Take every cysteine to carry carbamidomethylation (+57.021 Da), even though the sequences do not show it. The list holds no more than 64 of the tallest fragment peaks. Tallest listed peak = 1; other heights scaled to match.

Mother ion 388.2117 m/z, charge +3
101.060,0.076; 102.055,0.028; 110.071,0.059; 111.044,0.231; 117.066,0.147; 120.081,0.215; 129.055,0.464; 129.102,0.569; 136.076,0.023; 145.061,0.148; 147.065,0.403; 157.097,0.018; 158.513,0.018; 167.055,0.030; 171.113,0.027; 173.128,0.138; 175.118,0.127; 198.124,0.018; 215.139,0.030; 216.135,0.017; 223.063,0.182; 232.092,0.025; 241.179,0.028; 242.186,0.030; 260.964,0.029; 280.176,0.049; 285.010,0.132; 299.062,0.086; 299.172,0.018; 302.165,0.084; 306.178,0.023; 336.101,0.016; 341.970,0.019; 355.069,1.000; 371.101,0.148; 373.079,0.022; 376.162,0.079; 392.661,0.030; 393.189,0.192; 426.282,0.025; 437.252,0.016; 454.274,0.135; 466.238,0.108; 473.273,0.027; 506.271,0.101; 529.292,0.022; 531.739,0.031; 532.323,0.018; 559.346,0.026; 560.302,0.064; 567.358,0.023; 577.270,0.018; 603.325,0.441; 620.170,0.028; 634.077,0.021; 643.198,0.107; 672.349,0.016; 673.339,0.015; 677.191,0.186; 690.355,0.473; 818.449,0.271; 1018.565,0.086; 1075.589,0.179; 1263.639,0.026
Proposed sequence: SGSIKSPIW[+31.9898]R (90%)
Modified residues: dioxidation on W9 | Calculated mass: 1161.6142 Da | Precursor mass error: -0.8 ppm | Intensity explained: 33% | Backbone bonds with an ion: 9 of 9 | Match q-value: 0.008 | Measured neutral mass: 1161.613 Da | Residues the ladder does not order: none
Annotation: 175.118 -> y1; 393.189 -> y2; 506.271 -> y3; 603.325 -> y4; 302.165 -> y4^2+; 690.355 -> y5; 818.449 -> y6; 1018.565 -> y8; 1075.589 -> y9; 145.061 -> b2; 232.092 -> b3; 473.273 -> b5; 560.302 -> b6; 376.162 -> y2-NH3; 672.349 -> y5-H2O; 529.292 -> y9-H2O^2+; 117.066 -> a2

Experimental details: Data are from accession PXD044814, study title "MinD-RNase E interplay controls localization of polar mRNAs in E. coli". Sample origin: Escherichia coli. The sample: strain: chi1488 (minicell-producing); material: minicells (cell poles); extract: anti-GFP pull-down of MS2-GFP-bound RNA, on-bead tryptic digest. Digestion protease: trypsin. Spectra were acquired on Q Exactive Plus. Processing: isotope clusters collapsed and converted to charge 1; other peaks left as measured.